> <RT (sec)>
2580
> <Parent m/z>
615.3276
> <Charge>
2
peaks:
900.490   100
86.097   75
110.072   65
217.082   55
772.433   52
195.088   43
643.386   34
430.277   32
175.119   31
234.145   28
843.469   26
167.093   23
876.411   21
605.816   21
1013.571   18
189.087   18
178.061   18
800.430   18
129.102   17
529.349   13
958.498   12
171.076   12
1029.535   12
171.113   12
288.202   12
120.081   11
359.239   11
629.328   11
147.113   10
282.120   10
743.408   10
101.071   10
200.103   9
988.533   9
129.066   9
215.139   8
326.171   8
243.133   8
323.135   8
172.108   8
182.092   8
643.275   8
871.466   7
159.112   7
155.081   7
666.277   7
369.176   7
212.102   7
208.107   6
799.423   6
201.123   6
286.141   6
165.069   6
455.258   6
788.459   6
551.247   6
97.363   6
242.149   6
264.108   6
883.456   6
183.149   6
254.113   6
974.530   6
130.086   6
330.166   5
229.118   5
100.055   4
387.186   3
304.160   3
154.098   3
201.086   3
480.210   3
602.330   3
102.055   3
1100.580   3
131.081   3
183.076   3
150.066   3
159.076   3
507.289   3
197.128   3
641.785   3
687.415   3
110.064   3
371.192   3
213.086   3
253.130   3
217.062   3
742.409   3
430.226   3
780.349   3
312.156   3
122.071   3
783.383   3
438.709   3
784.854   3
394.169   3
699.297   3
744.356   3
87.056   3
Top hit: TDLGAENVAALR (99%)
PTMs: none; Molecular formula: C51H88N16O19; Share of listed intensity explained: 49%; Cleavages seen: 10 of 11; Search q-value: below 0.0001; Protein match: Formate--tetrahydrofolate ligase (fhs1, A1B1M8); Location: 343-354; Taxon: Paracoccus denitrificans; Measured neutral mass: 1228.641 Da; Residues the ladder does not order: T1-D2
Ion assignments: 175.119 -> y1+ | 288.202 -> y2+ | 359.239 -> y3+ | 430.277 -> y4+ | 529.349 -> y5+ | 643.386 -> y6+ | 772.433 -> y7+ | 843.469 -> y8+ | 900.490 -> y9+ | 1013.571 -> y10+ | 507.289 -> y10++ | 217.082 -> b2+ | 330.166 -> b3+ | 387.186 -> b4+ | 883.456 -> y9-NH3+ | 312.156 -> b3-H2O+ | 369.176 -> b4-H2O+ | 189.087 -> a2+ | 101.071 -> int(GA-CO) | 129.066 -> int(GA) | 171.113 -> int(LG) | 183.076 -> int(AE-H2O) | 201.086 -> int(AE) | 201.123 -> int(DL-CO) | 229.118 -> int(DL) | 242.149 -> int(LGA) | 286.141 -> int(DLG) | 371.192 -> int(LGAE) | 86.097 -> immonium L/I | 87.056 -> immonium N | 102.055 -> immonium E

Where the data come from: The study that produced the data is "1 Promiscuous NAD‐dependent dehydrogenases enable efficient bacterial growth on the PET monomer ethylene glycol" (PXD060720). The specimen is from Paracoccus denitrificans SD1. Sample details: material: cells. Enzymatic digestion was performed using trypsin. Instrument: Orbitrap Exploris 480 (fragmentation by HCD).